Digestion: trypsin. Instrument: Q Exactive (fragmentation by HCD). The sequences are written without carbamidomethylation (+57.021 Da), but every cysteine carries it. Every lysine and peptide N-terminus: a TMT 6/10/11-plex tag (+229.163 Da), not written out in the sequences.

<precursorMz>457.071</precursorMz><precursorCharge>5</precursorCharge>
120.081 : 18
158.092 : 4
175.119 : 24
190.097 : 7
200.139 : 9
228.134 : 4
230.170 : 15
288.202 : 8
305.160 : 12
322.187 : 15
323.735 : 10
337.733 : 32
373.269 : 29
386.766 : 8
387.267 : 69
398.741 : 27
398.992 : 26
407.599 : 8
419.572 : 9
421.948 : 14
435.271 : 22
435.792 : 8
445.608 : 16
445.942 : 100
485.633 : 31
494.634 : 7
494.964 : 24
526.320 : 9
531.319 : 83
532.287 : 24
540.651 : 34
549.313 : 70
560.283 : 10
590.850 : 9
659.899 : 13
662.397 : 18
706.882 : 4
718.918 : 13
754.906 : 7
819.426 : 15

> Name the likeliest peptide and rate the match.
#1 SKVPPPRDFHINLFR [firm]

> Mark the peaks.
imm F 120.081, y1-NH3 158.092, y1 175.119, int. IN-CO 200.139, int. IN 228.134, intact tag 230.170, y2-NH3 305.160, y2 322.187, b2 2+ 337.733, b3 2+ 387.267, b7 3+ 407.599, y3 435.271, b4 2+ 435.792, b8 3+ 445.942, b9 3+ 494.964, y4-NH3 532.287, b10 3+ 540.651, y4 549.313, b8-NH3 2+ 659.899, y5 662.397, y12 2+ 754.906

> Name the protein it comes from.
Complement C2 (C2, P06681), residues 720 to 734.

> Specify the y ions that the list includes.
y1, y2, y3, y4, y5 and y12.